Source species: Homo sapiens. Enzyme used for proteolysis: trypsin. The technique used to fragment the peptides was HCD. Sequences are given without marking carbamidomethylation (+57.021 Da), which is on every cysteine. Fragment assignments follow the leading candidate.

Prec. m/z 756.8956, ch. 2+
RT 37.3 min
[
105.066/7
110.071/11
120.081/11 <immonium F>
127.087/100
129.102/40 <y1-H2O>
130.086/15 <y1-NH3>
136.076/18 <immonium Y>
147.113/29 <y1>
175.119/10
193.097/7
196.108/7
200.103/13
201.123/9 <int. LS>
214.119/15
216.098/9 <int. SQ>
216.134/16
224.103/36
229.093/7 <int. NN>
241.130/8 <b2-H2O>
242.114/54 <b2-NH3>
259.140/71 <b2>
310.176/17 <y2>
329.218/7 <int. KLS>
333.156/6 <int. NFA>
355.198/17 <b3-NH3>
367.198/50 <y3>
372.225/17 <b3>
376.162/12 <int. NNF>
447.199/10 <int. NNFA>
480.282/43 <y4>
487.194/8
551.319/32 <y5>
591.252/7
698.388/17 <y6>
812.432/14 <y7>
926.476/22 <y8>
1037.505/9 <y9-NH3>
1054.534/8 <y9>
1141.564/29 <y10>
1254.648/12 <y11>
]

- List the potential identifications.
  {"(carb)-SKLSQNNFALGYK": 0.99}

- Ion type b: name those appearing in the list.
  b2 and b3.

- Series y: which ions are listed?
  y1, y2, y3, y4, y5, y6, y7, y8, y9, y10 and y11.

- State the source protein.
  Non-selective voltage-gated ion channel VDAC3 (VDAC3, Q9Y277), residues 162 to 174.